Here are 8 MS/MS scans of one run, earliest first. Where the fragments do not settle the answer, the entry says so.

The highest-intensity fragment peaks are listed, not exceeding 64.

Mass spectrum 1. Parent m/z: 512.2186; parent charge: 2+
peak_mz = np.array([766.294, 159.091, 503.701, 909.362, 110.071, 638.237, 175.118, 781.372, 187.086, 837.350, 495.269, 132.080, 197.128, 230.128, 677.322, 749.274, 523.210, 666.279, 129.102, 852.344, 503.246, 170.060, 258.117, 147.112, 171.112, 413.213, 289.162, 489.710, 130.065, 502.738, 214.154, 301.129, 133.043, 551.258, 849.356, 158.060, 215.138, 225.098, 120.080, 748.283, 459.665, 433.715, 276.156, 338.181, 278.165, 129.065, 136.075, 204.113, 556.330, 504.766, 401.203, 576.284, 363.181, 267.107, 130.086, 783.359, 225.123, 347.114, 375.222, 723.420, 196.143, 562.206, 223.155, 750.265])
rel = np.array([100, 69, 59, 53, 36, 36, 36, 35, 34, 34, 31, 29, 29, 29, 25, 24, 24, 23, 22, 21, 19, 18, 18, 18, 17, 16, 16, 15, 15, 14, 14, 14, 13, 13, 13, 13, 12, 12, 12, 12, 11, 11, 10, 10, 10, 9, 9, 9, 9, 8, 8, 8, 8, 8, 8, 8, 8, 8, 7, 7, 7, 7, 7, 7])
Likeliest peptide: WC(cam)TYHEK (prob. 90%)
Molecular formula: C46H62N12O13S; Bonds covered: 5 of 6; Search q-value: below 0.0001
Labelled peaks:
- 110.071: immonium H
- 129.102: y1-H2O+
- 130.086: y1-NH3+
- 133.043: immonium C(cam)
- 136.075: immonium Y
- 147.112: y1+
- 159.091: immonium W
- 276.156: y2+
- 347.114: b2+
- 413.213: y3+
- 503.701: parent-NH3++
- 562.206: internal C(cam)TYH
- 677.322: y5+
- 748.283: b5+
- 837.350: y6+

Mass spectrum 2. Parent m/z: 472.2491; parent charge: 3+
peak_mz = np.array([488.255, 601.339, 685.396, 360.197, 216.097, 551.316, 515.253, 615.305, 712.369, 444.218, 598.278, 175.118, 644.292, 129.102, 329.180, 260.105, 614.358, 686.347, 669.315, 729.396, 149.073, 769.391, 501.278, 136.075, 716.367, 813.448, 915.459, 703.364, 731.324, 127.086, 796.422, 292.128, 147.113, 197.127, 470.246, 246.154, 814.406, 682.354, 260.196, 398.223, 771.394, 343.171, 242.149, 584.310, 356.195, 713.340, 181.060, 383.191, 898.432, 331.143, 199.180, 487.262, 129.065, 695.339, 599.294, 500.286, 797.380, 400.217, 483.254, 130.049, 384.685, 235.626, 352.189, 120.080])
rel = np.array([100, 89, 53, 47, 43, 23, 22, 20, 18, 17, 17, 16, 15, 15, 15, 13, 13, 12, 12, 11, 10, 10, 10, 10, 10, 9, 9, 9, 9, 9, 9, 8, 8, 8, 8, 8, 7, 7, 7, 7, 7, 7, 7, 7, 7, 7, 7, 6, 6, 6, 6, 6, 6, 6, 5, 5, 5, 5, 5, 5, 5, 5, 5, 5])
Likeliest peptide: not identified

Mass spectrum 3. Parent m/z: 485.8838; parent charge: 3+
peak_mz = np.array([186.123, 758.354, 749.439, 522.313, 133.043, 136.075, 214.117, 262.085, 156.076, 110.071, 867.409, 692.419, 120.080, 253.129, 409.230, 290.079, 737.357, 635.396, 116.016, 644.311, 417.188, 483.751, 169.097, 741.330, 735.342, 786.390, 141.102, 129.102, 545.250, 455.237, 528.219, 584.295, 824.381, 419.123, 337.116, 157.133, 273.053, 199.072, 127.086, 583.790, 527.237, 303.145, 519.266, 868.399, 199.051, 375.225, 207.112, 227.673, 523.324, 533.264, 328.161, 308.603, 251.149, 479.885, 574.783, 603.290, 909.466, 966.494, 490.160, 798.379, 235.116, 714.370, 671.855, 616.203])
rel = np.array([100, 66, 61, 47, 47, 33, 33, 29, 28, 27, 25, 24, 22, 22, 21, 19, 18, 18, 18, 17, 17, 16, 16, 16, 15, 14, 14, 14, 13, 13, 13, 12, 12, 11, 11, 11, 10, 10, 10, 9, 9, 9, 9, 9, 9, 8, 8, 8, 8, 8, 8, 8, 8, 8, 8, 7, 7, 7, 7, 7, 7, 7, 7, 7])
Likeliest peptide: C(cam)EEAGC(cam)GGLLRPH (prob. 99%)
Molecular formula: C58H94N20O20S2; Bonds covered: 11 of 12; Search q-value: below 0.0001
Labelled peaks:
- 110.071: immonium H
- 133.043: a1+
- 156.076: y1+
- 235.116: y2-H2O+
- 253.129: y2+
- 262.085: a2+
- 290.079: b2+
- 375.225: y7++
- 409.230: y3+
- 419.123: b3+
- 455.237: y8++
- 479.885: parent-H2O+++
- 483.751: y9++
- 490.160: b4+
- 519.266: y10++
- 522.313: y4+
- 574.783: y11-H2O++
- 583.790: y11++
- 584.295: y11++ 13C
- 635.396: y5+
- 692.419: y6+
- 749.439: y7+
- 909.466: y8+
- 966.494: y9+

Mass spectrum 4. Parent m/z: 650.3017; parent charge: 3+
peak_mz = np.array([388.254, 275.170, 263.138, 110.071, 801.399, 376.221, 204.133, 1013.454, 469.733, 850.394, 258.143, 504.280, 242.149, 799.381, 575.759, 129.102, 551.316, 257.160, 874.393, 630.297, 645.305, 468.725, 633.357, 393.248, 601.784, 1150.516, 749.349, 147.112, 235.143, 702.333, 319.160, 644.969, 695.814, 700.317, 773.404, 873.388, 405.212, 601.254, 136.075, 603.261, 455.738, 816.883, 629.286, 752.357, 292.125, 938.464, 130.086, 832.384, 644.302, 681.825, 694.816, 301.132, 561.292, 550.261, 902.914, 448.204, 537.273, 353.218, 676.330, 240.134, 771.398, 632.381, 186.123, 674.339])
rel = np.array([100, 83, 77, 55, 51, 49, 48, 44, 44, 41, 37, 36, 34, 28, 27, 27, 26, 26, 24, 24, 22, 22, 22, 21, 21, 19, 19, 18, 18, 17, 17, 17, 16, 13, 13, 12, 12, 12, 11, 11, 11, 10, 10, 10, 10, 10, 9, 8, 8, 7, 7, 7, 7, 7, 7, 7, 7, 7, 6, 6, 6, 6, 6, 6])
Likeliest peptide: unassigned

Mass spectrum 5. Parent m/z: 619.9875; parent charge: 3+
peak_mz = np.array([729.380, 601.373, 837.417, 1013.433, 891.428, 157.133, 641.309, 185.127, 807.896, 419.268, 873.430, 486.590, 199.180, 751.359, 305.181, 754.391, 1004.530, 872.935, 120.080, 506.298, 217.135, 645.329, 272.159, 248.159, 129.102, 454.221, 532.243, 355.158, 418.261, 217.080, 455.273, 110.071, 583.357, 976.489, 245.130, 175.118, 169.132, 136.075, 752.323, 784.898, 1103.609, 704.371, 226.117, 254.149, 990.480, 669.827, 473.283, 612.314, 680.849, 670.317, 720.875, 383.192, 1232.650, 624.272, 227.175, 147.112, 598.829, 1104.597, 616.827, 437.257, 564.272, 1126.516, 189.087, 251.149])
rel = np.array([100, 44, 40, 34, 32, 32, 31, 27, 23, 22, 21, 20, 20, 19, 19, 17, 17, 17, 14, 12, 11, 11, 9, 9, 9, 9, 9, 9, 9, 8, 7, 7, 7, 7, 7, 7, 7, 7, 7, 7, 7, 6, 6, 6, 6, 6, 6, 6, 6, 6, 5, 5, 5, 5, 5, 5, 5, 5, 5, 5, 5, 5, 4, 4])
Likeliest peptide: LASEPQEVLHIGSAHNR (prob. 99%)
Molecular formula: C79H128N26O26; Bonds covered: 11 of 16; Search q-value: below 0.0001
Labelled peaks:
- 110.071: immonium H
- 157.133: a2+
- 175.118: y1+
- 185.127: b2+
- 189.087: internal SE-CO
- 217.080: internal SE
- 226.117: internal PQ
- 251.149: internal LH
- 254.149: b3-H2O+
- 272.159: b3+
- 355.158: internal EPQ
- 383.192: b4-H2O+
- 616.827: y11++
- 641.309: y6+
- 680.849: y12++
- 704.371: internal PQEVLH
- 729.380: y13++
- 754.391: y7+
- 784.898: y14-H2O++
- 837.417: y15++
- 872.935: y16++
- 873.430: y16++ 13C
- 1004.530: y9+
- 1103.609: y10+
- 1232.650: y11+

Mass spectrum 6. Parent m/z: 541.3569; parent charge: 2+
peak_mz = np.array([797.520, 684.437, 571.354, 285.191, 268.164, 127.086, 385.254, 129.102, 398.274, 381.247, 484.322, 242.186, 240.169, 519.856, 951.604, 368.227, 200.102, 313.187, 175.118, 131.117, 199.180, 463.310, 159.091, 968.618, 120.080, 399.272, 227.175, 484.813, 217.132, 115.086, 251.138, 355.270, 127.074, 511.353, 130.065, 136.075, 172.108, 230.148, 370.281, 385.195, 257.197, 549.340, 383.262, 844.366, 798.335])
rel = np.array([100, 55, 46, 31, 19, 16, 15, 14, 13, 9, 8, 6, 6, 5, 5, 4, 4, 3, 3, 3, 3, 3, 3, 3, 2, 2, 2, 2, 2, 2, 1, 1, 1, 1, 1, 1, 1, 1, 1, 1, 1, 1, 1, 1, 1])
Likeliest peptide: LK(carb)LLSVPLR (prob. 90%)
Molecular formula: C50H92N14O12; Bonds covered: 7 of 8
Labelled peaks:
- 175.118: y1+
- 199.180: internal LL-CO
- 227.175: internal LL
- 257.197: a2+
- 268.164: b2-NH3+
- 285.191: b2+
- 368.227: y3-NH3+
- 370.281: a3+
- 381.247: b3-NH3+
- 385.254: y3+
- 398.274: b3+
- 484.322: y4+
- 484.813: y8++
- 511.353: b4+
- 571.354: y5+
- 684.437: y6+
- 797.520: y7+
- 968.618: y8+

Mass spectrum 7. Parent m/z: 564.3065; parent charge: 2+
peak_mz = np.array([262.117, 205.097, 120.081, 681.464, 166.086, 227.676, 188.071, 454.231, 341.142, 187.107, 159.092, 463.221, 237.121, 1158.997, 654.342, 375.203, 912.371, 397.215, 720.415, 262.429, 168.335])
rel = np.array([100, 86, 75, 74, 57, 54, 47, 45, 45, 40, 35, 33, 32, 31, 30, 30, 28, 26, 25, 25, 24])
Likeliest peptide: VSPNELILGW (prob. 85%); or none of these (prob. 15%)
Molecular formula: C53H82N12O15; Bonds covered: 4 of 9; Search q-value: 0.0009
Labelled peaks:
- 159.092: immonium W
- 187.107: b2+
- 205.097: y1+
- 262.117: y2+
- 375.203: y3+
- 454.231: internal PNEL

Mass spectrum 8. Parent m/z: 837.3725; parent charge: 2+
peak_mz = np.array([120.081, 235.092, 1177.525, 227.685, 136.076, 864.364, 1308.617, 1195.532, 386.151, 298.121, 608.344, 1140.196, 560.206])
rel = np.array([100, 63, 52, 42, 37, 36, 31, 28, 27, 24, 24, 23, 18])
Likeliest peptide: LPYPYDDPFSLMTD (prob. 90%)
Molecular formula: C78H108N14O25S; Bonds covered: 4 of 13; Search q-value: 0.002
Labelled peaks:
- 120.081: immonium F
- 136.076: immonium Y
- 235.092: y2+
- 864.364: b7+
- 1177.525: b10-H2O+
- 1195.532: b10+
- 1308.617: b11+

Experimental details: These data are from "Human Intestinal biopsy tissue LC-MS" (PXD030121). Sample species: Homo sapiens. Recorded for this sample: material: colon biopsy tissue; clinical group: severe ulcerative colitis; treatment: none (no infliximab history). The proteins were cleaved with trypsin. The peptide ions were fragmented by HCD; the mass spectrometer was Orbitrap Exploris 480.